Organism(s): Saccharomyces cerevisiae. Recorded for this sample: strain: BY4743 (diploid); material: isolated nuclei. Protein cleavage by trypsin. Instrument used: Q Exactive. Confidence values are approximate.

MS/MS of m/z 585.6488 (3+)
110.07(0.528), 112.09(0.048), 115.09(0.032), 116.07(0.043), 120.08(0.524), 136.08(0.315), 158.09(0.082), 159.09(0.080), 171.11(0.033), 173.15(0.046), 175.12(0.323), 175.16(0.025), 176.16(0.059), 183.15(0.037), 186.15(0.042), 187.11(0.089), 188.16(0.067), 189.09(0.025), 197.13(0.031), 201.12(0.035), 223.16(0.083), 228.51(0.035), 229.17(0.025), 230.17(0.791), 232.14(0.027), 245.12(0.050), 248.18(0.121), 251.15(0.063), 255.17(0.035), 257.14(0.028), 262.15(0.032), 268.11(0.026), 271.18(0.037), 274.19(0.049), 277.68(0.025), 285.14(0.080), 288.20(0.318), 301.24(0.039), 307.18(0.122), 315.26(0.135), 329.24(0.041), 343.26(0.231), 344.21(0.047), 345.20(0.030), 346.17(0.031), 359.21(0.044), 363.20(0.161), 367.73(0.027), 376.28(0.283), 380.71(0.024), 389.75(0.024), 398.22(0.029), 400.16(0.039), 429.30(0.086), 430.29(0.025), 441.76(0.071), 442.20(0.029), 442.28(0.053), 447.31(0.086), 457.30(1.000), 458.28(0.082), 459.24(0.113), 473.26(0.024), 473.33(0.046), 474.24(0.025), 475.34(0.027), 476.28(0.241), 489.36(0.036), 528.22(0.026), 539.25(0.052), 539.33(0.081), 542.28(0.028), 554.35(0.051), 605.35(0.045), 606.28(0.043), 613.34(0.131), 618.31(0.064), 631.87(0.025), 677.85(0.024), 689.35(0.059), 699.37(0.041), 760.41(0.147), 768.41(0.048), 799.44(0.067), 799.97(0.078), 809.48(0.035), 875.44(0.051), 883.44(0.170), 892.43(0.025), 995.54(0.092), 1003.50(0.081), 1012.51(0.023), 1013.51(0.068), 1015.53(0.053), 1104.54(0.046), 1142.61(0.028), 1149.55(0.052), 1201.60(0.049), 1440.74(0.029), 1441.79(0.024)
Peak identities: b2 457.30, tag ion 230.17, Imm-H 110.07, Imm-F 120.08, y1 175.12, y4 476.28, b1 343.26, y3 363.20, y6 760.41, a1 315.26, y5 613.34, y5^2 307.18, b8 995.54, a2 429.30, int HI-CO 223.16, y1-NH3 158.09, y9 1003.50, int FH 285.14, int HI 251.15, int PPTGAD 539.25, y7 875.44, b3 554.35, y2-NH3 245.12, y11 1201.60, Imm-R-NH3 112.09, y10 1104.54, int DFH 400.16, b6 809.48, y2 262.15, y3-NH3 346.17, int PTGAD 442.20, int FHI 398.22, b9 1142.61, int FH-CO 257.14, int TS 189.09, y6^2 380.71
First choice: (+229.16)-INPPTGADFHITSR
P(correct): 99%
Precursor error: -3.9 ppm | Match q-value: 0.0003